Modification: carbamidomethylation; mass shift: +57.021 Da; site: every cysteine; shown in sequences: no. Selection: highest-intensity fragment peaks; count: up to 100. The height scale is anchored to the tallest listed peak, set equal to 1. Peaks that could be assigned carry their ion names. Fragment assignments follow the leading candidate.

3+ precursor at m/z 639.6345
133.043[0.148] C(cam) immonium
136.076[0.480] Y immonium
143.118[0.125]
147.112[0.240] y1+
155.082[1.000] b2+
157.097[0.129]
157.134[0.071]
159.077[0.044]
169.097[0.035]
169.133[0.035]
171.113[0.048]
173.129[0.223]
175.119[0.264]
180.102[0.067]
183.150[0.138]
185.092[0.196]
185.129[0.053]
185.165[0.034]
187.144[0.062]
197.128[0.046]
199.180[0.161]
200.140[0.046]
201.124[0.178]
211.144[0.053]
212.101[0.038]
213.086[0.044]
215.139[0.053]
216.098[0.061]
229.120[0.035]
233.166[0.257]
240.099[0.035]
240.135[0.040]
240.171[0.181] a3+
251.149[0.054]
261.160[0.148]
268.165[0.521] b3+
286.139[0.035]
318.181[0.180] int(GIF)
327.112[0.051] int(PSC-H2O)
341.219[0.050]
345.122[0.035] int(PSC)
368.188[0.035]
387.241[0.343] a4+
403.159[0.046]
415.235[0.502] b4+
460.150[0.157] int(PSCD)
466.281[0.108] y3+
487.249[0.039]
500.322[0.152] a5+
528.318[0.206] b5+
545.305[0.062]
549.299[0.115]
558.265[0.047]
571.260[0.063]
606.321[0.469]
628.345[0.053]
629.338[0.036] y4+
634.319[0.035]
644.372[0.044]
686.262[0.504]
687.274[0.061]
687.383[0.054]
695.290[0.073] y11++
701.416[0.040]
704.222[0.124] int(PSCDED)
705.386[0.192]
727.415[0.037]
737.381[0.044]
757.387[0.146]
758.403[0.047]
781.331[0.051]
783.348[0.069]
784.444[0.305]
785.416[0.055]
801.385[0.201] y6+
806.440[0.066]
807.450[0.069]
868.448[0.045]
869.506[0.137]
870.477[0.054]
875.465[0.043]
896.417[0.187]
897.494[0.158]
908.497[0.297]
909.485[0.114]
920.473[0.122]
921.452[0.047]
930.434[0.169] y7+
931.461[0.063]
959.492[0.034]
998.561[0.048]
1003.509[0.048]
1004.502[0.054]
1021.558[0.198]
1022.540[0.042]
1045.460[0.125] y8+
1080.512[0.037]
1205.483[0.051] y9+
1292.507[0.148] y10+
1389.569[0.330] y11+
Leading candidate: PGIFIPSCDEDGYYRK [99%]
Calculated mass: 1915.8774 Da
Precursor mass error: +2.2 ppm
Explained intensity: 43%
Source protein: Testican-2 (SPOCK2, Q92563)
Neutral mass: 1915.882 Da
Residues whose order the peaks leave open: P1-G2, D11-G12, Y14-R15
Looks chimeric with: ERGALTVGITNTVGSSISR (3+, m/z 640.02): 175.119 y1+; 549.299 y5+; 606.321 y6+; 705.386 y7+; 806.440 y8+; 920.473 y9+; 998.561 b10+

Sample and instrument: organism=Homo sapiens. Conditions of this sample: material: cell line; strain: OVKATE. Digested with trypsin. Ion dissociation was performed by HCD.